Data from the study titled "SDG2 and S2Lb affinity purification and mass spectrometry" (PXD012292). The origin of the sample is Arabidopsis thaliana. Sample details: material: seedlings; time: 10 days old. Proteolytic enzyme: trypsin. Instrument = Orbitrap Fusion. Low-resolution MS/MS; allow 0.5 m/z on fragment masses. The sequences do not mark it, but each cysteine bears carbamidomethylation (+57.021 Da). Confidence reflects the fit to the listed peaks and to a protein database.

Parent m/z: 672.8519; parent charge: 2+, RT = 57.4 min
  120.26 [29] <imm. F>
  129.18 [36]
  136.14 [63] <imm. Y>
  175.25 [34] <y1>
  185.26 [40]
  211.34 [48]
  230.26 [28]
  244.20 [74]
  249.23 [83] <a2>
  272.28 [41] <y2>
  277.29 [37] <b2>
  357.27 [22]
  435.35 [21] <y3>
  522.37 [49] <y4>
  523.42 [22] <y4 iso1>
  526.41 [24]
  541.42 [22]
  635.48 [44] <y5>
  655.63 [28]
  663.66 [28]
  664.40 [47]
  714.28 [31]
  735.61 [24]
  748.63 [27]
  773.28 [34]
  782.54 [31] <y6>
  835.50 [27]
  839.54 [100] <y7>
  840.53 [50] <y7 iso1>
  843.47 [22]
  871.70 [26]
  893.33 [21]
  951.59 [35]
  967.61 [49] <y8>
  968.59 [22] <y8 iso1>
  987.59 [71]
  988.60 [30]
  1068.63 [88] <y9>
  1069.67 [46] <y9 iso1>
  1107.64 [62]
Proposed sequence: LYTQGFISYPR
Certainty: almost certain, 99%
Alternatives: nothing close
Modifications: none; Theoretical neutral mass: 1343.6874 Da; Explained intensity: 50%; Bonds covered: 9 of 10; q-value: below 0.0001